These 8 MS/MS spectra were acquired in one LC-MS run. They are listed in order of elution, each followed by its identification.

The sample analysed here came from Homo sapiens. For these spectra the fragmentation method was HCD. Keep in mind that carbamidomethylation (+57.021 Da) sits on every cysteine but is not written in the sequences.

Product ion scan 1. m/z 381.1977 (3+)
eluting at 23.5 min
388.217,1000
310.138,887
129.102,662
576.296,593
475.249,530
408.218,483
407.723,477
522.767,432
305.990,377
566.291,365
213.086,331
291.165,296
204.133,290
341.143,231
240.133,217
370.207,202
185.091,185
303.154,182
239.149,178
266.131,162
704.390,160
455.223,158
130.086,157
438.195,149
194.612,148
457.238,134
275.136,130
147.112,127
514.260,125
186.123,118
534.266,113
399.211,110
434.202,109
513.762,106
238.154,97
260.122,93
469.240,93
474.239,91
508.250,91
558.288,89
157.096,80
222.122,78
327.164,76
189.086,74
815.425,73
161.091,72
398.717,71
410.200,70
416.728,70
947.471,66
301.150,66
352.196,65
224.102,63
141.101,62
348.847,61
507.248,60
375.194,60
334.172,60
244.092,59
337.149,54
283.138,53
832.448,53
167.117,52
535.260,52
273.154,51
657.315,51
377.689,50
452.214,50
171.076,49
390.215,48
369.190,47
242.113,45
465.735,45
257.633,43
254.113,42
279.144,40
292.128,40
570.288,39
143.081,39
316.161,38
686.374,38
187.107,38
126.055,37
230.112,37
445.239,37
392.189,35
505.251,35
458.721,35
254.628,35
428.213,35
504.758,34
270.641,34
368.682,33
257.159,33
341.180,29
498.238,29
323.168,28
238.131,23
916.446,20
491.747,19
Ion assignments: y1 +K 147.112 | y2 +G 204.133 | y3 +S 291.165 | y4 +P 388.217 | y4^2+ 194.612 | y5 +S 475.249 | y5^2+ 238.131 | y6 +T 576.296 | y7 +K 704.390 | y8 +Q 832.448 | y8^2+ 416.728 | y9 +D 947.471 | y9^2+ 474.239 | y10^2+ +P 522.767 | y10^3+ 348.847 | b3 +PPD 310.138 | b4 +Q 438.195 | b5 +K 566.291 | b6^2+ +T 334.172 | b7^2+ +S 377.689 | b10^2+ +PSG 498.238 | y1-18 129.102 | y1-17 130.086 | y2-18 186.123 | y2-17 187.107 | y3-18 273.154 | y4-18 370.207 | y5-18 457.238 | y6-18 558.288 | y7-18 686.374 | y8-17 815.425 | y8-18^2+ 407.723 | y8-17^2+ 408.218 | y10-18^2+ 513.762 | b3-18 292.128 | b5-17^2+ 275.136 | b7-18^2+ 368.682 | a2 167.117 | a4 410.200 | precursor-18^3+ 375.194 | int. SP-28 157.096 | int. TS-28 161.091 | int. TS-18 171.076 | int. SP 185.091 | int. TS 189.086 | int. PD 213.086 | int. PSG-18 224.102 | int. PSG 242.113 | int. DQ 244.092 | int. QK 257.159 | int. PDQ 341.143 | int. QKTS 445.239 | int. PDQK 469.240 | int. PDQKT 570.288 | int. PDQKTS 657.315 | y10-18^2+ isotope 514.260
Peptide call: PPDQKTSPSGK [confident]
Chemical formula: C48H80N14O18
Calculated mass: 1140.5775 Da
Source protein: DNA repair nuclease/redox regulator APEX1 (APEX1, P27695)

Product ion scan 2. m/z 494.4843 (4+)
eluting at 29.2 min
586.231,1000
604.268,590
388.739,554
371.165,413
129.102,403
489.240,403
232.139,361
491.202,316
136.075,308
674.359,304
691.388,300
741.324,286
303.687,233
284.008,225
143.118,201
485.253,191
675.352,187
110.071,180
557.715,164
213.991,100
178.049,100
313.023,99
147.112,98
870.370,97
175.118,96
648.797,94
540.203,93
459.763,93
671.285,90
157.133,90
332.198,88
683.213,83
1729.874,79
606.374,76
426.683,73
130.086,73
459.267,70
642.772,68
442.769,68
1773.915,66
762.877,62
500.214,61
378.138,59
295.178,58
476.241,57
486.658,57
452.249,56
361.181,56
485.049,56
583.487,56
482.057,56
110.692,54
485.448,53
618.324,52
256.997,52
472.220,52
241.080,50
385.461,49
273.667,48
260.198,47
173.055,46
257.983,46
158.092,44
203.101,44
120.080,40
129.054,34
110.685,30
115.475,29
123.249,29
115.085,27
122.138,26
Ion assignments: y1 +R 175.118 | y2 +G 232.139 | y3 +E 361.181 | y4 +Q 489.240 | y5 +D 604.268 | y6 +H 741.324 | y6^2+ 371.165 | y7 +E 870.370 | y8^2+ +E 500.214 | y9^2+ +D 557.715 | y10^2+ +G 586.231 | y11^2+ +I 642.772 | y12^2+ +G 671.285 | y1-17 158.092 | y4-17 472.220 | y7-18^2+ 426.683 | y8-18^2+ 491.202 | a1 129.102 | int. GD 173.055 | immonium H 110.071 | immonium Y 136.075
Peptide call: (+43.01)-LKVSYGIGDEEHDQEGR [confident]
Chemical formula: C82H127N25O32
Calculated mass: 1973.9079 Da
Source protein: DNA repair nuclease/redox regulator APEX1 (APEX1, P27695)

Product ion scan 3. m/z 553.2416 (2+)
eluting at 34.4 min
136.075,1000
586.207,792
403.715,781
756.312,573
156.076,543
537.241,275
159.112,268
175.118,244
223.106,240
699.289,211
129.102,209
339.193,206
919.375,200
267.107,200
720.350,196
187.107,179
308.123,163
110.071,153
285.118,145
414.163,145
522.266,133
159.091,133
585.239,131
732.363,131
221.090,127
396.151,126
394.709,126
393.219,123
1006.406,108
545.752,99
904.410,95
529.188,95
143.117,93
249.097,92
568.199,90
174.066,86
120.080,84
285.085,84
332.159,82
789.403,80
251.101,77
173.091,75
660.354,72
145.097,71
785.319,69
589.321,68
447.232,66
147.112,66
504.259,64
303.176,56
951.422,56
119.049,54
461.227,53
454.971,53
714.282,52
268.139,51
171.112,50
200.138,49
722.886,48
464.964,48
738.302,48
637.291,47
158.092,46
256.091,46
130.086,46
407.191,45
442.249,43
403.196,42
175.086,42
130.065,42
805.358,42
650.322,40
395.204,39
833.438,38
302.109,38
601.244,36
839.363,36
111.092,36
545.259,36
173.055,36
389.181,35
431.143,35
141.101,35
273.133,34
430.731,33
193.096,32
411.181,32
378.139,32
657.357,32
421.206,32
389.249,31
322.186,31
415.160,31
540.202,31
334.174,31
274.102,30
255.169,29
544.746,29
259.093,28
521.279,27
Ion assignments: y1 +H 156.076 | y2 +E 285.118 | y3 +E 414.163 | y4 +D 529.188 | y5 +G 586.207 | y6 +I 699.289 | y7 +G 756.312 | y8 +Y 919.375 | y9 +S 1006.406 | b2 +VS 187.107 | b4 +YG 407.191 | y2-18 267.107 | y3-18 396.151 | y5-18 568.199 | y7-18 738.302 | b3-18 332.159 | b4-18 389.181 | a2 159.112 | int. GI-28 143.117 | int. GI 171.112 | int. GD 173.055 | int. YG-28 193.096 | int. YG 221.090 | int. SY-28 223.106 | int. SY 251.101 | int. EE 259.093 | int. SYG 308.123 | int. YGI 334.174 | int. SYGI 421.206 | immonium H 110.071 | immonium Y 136.075
Peptide call: VSYGIGDEEH [confident]
Chemical formula: C47H68N12O19
Calculated mass: 1104.4724 Da
Source protein: DNA repair nuclease/redox regulator APEX1 (APEX1, P27695)

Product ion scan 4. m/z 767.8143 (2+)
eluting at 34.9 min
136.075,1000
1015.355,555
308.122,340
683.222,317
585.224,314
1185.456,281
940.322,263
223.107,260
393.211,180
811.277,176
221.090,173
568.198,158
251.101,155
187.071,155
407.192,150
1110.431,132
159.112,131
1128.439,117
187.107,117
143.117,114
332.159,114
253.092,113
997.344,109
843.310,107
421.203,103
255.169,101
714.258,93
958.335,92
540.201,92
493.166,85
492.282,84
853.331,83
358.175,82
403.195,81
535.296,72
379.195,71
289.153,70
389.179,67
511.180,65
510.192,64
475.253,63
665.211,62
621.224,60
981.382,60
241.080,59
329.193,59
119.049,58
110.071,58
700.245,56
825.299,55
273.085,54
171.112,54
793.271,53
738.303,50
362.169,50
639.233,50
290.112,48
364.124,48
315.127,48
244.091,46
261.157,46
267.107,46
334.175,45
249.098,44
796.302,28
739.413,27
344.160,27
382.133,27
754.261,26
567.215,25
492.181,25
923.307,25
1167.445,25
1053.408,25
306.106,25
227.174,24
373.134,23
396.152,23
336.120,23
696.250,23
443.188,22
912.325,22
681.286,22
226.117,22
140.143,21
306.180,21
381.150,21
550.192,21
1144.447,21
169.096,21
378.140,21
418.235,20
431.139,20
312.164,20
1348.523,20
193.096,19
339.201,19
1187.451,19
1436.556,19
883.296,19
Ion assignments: y5 585.224 | y7 +EE 843.310 | y8 +D 958.335 | y9 +G 1015.355 | y10 +I 1128.439 | y11 +G 1185.456 | y12 +Y 1348.523 | b2 +VS 187.107 | b4 +YG 407.192 | y2-18 187.071 | y3-18 315.127 | y4-17 431.139 | y5-18 567.215 | y5-17 568.198 | y6-18 696.250 | y7-18 825.299 | y8-18 940.322 | y9-18 997.344 | y10-18 1110.431 | y11-18 1167.445 | b2-18 169.096 | b3-18 332.159 | b4-18 389.179 | a2 159.112 | a4 379.195 | int. GI-28 143.117 | int. GI 171.112 | int. YG-28 193.096 | int. YG 221.090 | int. SY-28 223.107 | int. DQ 244.091 | int. EH-18 249.098 | int. SY 251.101 | int. HD 253.092 | int. EH 267.107 | int. SYG-18 290.112 | int. SYG 308.122 | int. YGI 334.175 | int. EHD-18 364.124 | int. DQE 373.134 | int. EEH-18 378.140 | int. HDQ 381.150 | int. EHD 382.133 | int. EEH 396.152 | int. SYGI 421.203 | int. EHDQ 510.192 | int. DEEH 511.180 | immonium H 110.071 | immonium Y 136.075
Peptide call: VSYGIGDEEHDQEG [confident]
Chemical formula: C63H91N17O28
Calculated mass: 1533.6219 Da
Source protein: DNA repair nuclease/redox regulator APEX1 (APEX1, P27695)

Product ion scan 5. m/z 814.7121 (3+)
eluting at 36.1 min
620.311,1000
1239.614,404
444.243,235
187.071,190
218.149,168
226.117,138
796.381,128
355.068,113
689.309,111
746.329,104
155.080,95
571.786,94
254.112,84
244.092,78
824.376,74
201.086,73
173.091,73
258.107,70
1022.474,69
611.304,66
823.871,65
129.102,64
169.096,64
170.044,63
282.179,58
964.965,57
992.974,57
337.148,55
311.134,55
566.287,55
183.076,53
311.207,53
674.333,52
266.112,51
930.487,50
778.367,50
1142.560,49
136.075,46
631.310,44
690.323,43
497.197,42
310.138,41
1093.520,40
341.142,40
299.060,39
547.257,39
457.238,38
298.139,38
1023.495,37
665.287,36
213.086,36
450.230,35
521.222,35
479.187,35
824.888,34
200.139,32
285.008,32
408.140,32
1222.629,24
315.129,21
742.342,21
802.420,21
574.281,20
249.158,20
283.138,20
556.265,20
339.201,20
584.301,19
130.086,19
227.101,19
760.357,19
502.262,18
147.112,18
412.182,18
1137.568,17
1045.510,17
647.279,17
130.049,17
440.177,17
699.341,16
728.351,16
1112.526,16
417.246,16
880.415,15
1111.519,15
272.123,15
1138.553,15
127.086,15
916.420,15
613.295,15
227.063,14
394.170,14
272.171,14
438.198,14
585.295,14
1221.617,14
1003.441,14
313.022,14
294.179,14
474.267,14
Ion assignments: y9 930.487 | y10 +D 1045.510 | y11 +P 1142.560 | y11^2+ 571.786 | y12 +P 1239.614 | y12^2+ 620.311 | y14^2+ +ED 742.342 | y15^2+ +Y 823.871 | y16^2+ +L 880.415 | y19^2+ +GPA 992.974 | b2 +EA 201.086 | b3 +A 272.123 | b9 796.381 | y9-17^2+ 457.238 | y12-18 1221.617 | y12-18^2+ 611.304 | y22-18^2+ 1112.526 | b2-18 183.076 | b3-18 254.112 | b4-18 311.134 | b5-18 440.177 | b6-18 497.197 | b8-18 665.287 | b9-18 778.367 | a2 173.091 | int. GP-28 127.086 | int. GP 155.080 | int. PA 169.096 | int. GE 187.071 | int. DP 213.086 | int. GPA 226.117 | int. GEG 244.092 | int. AGE 258.107 | int. PAL 282.179 | int. DPP 310.138 | int. AGEG 315.129 | int. GPAL 339.201 | int. GEGP 341.142 | int. YED 408.140 | int. LYED 521.222 | int. PALYE 574.281 | int. PALYED 689.309 | immonium Y 136.075 | y15^2+ isotope 824.376
Peptide call: EAAGEGPALYEDPPDQ(+0.98)KTSPSGKP [probable]
Chemical formula: C105H160N26O41
Calculated mass: 2441.1234 Da
Source protein: DNA repair nuclease/redox regulator APEX1 (APEX1, P27695)

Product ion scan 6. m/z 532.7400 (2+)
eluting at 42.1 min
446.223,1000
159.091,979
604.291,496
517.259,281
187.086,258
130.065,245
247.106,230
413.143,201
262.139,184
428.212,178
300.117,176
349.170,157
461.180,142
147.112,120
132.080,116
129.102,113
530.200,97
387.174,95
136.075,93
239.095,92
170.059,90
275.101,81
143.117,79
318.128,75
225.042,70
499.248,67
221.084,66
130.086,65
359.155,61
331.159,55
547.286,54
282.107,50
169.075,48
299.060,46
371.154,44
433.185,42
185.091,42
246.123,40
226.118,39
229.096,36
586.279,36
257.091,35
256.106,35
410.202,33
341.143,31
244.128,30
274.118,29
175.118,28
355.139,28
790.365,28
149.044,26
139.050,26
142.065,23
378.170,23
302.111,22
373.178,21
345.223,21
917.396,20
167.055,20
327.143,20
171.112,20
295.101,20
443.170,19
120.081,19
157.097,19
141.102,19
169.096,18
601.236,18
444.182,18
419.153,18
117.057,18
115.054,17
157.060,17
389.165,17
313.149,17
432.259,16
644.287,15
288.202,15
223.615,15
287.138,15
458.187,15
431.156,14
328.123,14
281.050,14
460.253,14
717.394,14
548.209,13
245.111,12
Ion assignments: y1 +K 147.112 | y2 +D 262.139 | y3 +S 349.170 | y4 +P 446.223 | y4^2+ 223.615 | y5 +A 517.259 | y6 +S 604.291 | y7 +W 790.365 | b2 +(-17.03)-QY 275.101 | b3 +W 461.180 | b4 +S 548.209 | y1-18 129.102 | y1-17 130.086 | y2-18 244.128 | y2-17 245.111 | y3-18 331.159 | y4-18 428.212 | y5-18 499.248 | y6-18 586.279 | y7-17^2+ 387.174 | b2-18 257.091 | b3-18 443.170 | b4-18 530.200 | b5-18 601.236 | a2 247.106 | a3 433.185 | int. AP-28 141.102 | int. PS-28 157.097 | int. AP 169.096 | int. PS 185.091 | int. WS-28 246.123 | int. WS-18 256.106 | int. WS 274.118 | int. PSD-18 282.107 | int. PSD 300.117 | int. APSD 371.154 | immonium Y 136.075 | immonium W 159.091
Peptide call: (-17.03)-QYWSAPSDK [probable]
Chemical formula: C49H65N11O16
Calculated mass: 1063.4611 Da
Source protein: DNA repair nuclease/redox regulator APEX1 (APEX1, P27695)

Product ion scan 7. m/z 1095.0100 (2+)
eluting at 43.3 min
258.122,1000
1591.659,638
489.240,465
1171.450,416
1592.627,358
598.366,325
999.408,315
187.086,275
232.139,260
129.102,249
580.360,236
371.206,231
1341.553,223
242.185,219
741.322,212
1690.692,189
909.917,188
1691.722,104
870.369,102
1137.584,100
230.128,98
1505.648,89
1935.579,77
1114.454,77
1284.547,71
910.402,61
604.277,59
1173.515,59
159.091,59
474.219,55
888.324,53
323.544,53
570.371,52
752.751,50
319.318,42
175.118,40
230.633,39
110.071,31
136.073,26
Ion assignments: y1 +R 175.118 | y2 +G 232.139 | y4 +QE 489.240 | y5 +D 604.277 | y6 +H 741.322 | y7 +E 870.369 | y8 +E 999.408 | y9 +D 1114.454 | y10 +G 1171.450 | y11 +I 1284.547 | y12 +G 1341.553 | y14 +SY 1591.659 | y16^2+ +KV 909.917 | int. LK 242.185 | immonium H 110.071 | immonium Y 136.073
Peptide call: CPLKVSYGIGDEEHDQEGR [probable]
Chemical formula: C91H141N27O34S
Calculated mass: 2187.9855 Da
Source protein: DNA repair nuclease/redox regulator APEX1 (APEX1, P27695)

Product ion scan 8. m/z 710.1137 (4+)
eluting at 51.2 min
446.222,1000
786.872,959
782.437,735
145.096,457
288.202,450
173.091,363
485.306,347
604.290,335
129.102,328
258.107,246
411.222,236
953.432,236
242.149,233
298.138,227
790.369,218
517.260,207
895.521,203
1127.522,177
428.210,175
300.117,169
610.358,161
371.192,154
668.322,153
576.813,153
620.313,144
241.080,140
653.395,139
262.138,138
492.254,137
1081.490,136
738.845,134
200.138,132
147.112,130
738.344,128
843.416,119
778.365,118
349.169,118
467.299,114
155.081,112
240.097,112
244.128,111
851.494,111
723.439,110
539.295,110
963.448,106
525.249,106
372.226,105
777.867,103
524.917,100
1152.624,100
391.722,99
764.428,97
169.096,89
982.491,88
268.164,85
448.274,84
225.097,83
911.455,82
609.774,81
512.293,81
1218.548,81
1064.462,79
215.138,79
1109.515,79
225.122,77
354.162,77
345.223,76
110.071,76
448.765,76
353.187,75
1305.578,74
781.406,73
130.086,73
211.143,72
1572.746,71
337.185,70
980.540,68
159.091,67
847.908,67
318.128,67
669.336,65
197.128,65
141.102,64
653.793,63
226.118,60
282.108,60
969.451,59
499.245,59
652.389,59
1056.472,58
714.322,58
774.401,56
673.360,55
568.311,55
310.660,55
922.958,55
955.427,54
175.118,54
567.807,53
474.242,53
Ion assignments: y1 +K 147.112 | y2 +D 262.138 | y3 +S 349.169 | y4 +P 446.222 | y5 +A 517.260 | y6 +S 604.290 | y7 +W 790.369 | y8 +Y 953.432 | y9 +Q 1081.490 | y10 +H 1218.548 | y10^2+ 609.774 | y11 +S 1305.578 | y13^2+ +GL 738.344 | y14 +P 1572.746 | y14^2+ 786.872 | y14^3+ 524.917 | y15^2+ +L 843.416 | y1-18 129.102 | y1-17 130.086 | y2-18 244.128 | y4-18 428.210 | y5-18 499.245 | y9-17 1064.462 | y14-18^2+ 777.867 | y14-17^2+ 778.365 | y17-17^2+ 963.448 | int. LPG 268.164 | int. PSD-18 282.108 | int. PAE 298.138 | int. PSD 300.117 | int. ELQ 371.192 | int. LPAE 411.222 | int. PGLSH 492.254 | int. PGLSHQ 620.313 | int. PAELQE 668.322 | immonium H 110.071 | immonium W 159.091 | y14^3+ isotope 525.249 | y13^2+ isotope 738.845
Peptide call: ENKLPAELQELPGLSHQYWSAPSDK [probable]
Chemical formula: C127H193N33O41
Calculated mass: 2836.4032 Da
Source protein: DNA repair nuclease/redox regulator APEX1 (APEX1, P27695)